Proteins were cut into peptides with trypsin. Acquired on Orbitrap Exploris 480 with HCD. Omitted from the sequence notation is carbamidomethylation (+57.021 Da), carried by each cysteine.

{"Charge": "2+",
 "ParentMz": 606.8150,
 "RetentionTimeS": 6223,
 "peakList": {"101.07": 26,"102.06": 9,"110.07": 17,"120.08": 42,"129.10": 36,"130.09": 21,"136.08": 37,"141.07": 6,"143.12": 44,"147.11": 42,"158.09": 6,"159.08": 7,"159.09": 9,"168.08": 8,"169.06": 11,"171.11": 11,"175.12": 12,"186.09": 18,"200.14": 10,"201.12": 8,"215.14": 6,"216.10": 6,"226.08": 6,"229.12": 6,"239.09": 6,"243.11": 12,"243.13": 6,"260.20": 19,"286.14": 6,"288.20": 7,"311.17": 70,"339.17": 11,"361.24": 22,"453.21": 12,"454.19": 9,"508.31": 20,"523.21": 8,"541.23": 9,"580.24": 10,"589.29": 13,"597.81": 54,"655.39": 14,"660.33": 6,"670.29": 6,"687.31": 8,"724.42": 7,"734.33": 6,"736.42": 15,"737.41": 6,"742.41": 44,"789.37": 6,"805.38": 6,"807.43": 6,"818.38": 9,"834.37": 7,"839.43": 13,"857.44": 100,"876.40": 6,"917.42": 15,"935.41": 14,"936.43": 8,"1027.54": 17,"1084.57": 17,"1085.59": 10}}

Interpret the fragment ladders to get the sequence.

Precursor record: m/z 606.8150 | charge 2+ | neutral mass 1211.615 Da.

y series, read from the C-terminus, starting from water plus a proton (19.018):
y1 147.11: +128.09 = K
y2 260.20: +113.09 = L/I
y3 361.24: +101.04 = T
y4 508.31: +147.07 = F
y5 655.39: +147.08 = F
y6 742.41: +87.02 = S
y7 857.44: +115.03 = D
y9 1027.54: +170.10 = perhaps A + V, or G + L/I (order unknown)
y10 1084.57: +57.03 = G
From the last y ion to the whole peptide (MH+): 128.05 = Q

Start at 1.007 (a proton) and follow the b series from the N-terminus:
b2 186.09: +185.08 = perhaps A + N, or G + Q (order unknown)
b3 243.11: +57.02 = G

Given the precursor mass, the b ion at 243.11 and the y ion at 857.44 break bonds that are 113.08 apart: L/I

This spectrum was matched to QGGIDSFFTIK, which has a computed mass of 1211.619 Da. The masses do not tell L from I, so that choice is not read from the ladders.

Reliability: 0.99
Assignments:
101.07 → a1
120.08 → imm F
129.10 → y1-H2O
130.09 → y1-NH3
143.12 → internal GI-CO
147.11 → y1
158.09 → a2
168.08 → b2-H2O
169.06 → b2-NH3
171.11 → internal GI
186.09 → b2
201.12 → internal ID-CO
215.14 → internal TI
226.08 → b3-NH3
229.12 → internal ID
243.11 → b3
260.20 → y2
286.14 → internal GID
339.17 → b4-NH3
361.24 → y3
453.21 → b5-H2O
454.19 → b5-NH3
508.31 → y4
541.23 → b6-NH3
597.81 → precursor-H2O 2+
655.39 → y5
687.31 → b7-H2O
742.41 → y6
834.37 → b8-H2O
839.43 → y7-H2O
857.44 → y7
1027.54 → y9
1084.57 → y10